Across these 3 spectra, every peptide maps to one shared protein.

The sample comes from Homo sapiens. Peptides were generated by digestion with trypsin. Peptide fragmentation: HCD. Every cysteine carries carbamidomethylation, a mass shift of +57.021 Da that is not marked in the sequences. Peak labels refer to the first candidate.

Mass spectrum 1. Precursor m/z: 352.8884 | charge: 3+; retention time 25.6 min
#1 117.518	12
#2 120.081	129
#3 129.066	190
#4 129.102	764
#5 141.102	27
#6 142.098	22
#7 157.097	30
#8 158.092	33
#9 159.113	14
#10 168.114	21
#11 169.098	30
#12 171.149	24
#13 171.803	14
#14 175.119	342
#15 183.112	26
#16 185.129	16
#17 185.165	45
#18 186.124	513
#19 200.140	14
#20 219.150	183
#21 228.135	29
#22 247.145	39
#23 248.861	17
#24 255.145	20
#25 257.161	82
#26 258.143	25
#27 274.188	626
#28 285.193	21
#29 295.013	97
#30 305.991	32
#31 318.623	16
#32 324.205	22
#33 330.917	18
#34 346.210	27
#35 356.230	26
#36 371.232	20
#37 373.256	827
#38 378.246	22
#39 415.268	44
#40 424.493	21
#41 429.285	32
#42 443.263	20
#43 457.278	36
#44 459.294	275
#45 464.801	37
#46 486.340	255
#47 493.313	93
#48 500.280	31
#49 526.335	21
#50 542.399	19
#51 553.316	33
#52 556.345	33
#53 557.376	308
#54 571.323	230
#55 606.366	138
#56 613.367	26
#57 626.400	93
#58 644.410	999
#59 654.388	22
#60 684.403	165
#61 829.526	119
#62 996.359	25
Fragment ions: y1 175.119, y2 274.188, y3 373.256, y4 486.340, y5 557.376, y6 644.410, y8 829.526, y8++ 415.268, y9++ 464.801, y10++ 493.313, b2 129.066, b3 228.135, b6 500.280, b7 571.323, b8 684.403, y1-NH3 158.092, y2-NH3 257.161, y3-NH3 356.230, y6-H2O 626.400, y7-NH3++ 378.246, a3 200.140, int(GV-CO) 129.102, int(GV) 157.097, int(AL) 185.129, int(GK) 186.124, int(VGK) 285.193, int(SALV) 371.232
Match: AGVGKSALVVR
ID confidence: very strong, 99%

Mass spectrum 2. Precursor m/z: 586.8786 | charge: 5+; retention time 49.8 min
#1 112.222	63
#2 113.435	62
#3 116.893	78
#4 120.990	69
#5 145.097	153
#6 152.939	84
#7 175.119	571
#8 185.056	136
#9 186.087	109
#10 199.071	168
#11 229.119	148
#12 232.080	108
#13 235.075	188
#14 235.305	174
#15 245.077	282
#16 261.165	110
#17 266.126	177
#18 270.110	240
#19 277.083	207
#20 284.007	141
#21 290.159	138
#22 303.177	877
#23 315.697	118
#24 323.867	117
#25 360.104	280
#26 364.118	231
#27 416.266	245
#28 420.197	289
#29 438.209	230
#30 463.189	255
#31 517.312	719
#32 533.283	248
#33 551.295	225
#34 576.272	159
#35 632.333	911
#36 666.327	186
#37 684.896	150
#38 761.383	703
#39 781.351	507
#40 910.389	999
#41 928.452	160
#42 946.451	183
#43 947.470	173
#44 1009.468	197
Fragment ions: y1 175.119, y2 303.177, y3 416.266, y4 517.312, y5 632.333, y6 761.383, y8 946.451, b2 266.126, b4 438.209, b5 551.295, b6 666.327, b7 781.351, b8 910.389, b9 1009.468, y8-H2O 928.452, b4-H2O 420.197, b5-H2O 533.283, int(GQ) 186.087, int(ID) 229.119, int(SM[+15.9949]) 235.075, int(DE) 245.077, int(DDE) 360.104, int(SM[+15.9949]E) 364.118, int(VSM[+15.9949]E) 463.189
Match: HQATIDDEVVSM[+15.9949]EILDTAGQEDTIQR
ID confidence: very strong, 99%

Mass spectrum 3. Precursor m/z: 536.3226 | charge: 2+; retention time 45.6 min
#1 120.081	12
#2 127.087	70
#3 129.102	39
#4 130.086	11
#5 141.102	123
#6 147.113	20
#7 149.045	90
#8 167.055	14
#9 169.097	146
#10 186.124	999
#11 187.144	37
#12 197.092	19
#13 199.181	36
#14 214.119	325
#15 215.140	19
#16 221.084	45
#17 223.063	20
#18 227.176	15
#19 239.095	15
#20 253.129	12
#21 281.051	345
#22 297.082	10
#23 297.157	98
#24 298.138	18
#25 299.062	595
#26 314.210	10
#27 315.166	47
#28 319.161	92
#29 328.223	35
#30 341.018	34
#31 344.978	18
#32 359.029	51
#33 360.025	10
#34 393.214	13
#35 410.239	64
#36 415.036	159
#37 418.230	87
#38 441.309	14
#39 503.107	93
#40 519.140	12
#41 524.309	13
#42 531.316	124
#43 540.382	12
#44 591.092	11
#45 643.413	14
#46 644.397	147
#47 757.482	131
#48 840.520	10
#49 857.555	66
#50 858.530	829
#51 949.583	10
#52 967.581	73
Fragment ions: y1 147.113, y3 319.161, y4 418.230, y5 531.316, y6 644.397, y7 757.482, y8 858.530, b2 214.119, b3 315.166, y1-H2O 129.102, y1-NH3 130.086, y8-H2O 840.520, b2-NH3 197.092, b3-H2O 297.157, b3-NH3 298.138, b4-H2O 410.239, b5-NH3 524.309, a2 186.124, int(TL-CO) 187.144, int(LI-CO) 199.181, int(TL) 215.140, int(LI) 227.176, int(VTL) 314.210, int(TLI) 328.223, int(TLIL) 441.309
Match: NVTLILVGN[+0.9840]K
ID confidence: very strong, 99%

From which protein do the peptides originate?
Ras-related and estrogen-regulated growth inhibitor (RERG, Q96A58).

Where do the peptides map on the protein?
AGVGKSALVVR (15-25), HQATIDDEVVSMEILDTAGQEDTIQR (45-70), NVTLILVGNK (110-119).

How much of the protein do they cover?
Of the 199 residues in the protein, the peptides cover 47, or 24%.